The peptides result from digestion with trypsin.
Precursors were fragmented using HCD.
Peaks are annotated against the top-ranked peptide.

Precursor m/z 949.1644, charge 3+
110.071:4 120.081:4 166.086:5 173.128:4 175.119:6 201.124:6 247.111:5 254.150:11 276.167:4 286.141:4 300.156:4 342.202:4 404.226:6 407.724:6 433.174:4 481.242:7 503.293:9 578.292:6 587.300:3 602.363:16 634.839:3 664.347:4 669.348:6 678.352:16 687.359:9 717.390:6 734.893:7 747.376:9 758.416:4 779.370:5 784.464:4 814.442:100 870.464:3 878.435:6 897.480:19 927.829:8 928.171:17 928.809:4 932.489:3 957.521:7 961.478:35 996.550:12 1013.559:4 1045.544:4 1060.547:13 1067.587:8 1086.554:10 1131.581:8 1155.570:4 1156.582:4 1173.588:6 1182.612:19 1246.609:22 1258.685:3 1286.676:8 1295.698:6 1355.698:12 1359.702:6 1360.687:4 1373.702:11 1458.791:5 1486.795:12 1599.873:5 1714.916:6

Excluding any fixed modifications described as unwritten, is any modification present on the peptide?
Yes. Modification(s): oxidation on M19.

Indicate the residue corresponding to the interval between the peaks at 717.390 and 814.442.
A difference of 97.052 is observed; it matches proline (P), residue mass 97.053.

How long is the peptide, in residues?
It contains 26 residues.

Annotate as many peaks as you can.
175.12 (y1); 276.17 (y2); 404.23 (y3); 503.29 (y4); 602.36 (y5); 717.39 (y6); 814.44 (y7); 407.72 (y7++); 961.48 (y8); 481.24 (y8++); 1060.55 (y9); 1131.58 (y10); 1246.61 (y11); 1359.70 (y12); 747.38 (b7); 957.52 (b9); 1086.55 (b10); 1173.59 (b11); 587.30 (b11++); 1286.68 (b12); 1373.70 (b13); 687.36 (b13++); 1486.80 (b14); 1599.87 (b15); 1714.92 (b16); 897.48 (y8-CH4SO); 996.55 (y9-CH4SO); 1067.59 (y10-CH4SO); 1182.61 (y11-CH4SO); 1295.70 (y12-CH4SO); 254.15 (b3-H2O); 1155.57 (b11-H2O); 578.29 (b11-H2O++); 634.84 (b12-H2O++); 1355.70 (b13-H2O); 678.35 (b13-H2O++); 734.89 (b14-H2O++); 1258.69 (a12); 1458.79 (a14); 927.83 (parent-CH4SO+++); 173.13 (int(SL-CO)); 201.12 (int(SL)); 247.11 (int(VM[Oxidation])); 286.14 (int(DAV)); 300.16 (int(IDA)); 342.20 (int(LID)); 433.17 (int(DAVM[Oxidation])); 120.08 (imm(F)); 928.17 (parent-CH4SO+++ iso1); 1156.58 (b11-H2O iso1)

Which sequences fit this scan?
GTLFDGRPIESLSLIDAVM[Oxidation]PDVVQTR, high

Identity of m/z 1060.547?
The ion y9 gives the peak at m/z 1060.547; it corresponds to the last 9 residues (VMPDVVQTR), charge 1+.

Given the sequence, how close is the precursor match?
Since the calculated m/z is 949.1637, the error works out to +0.8 ppm.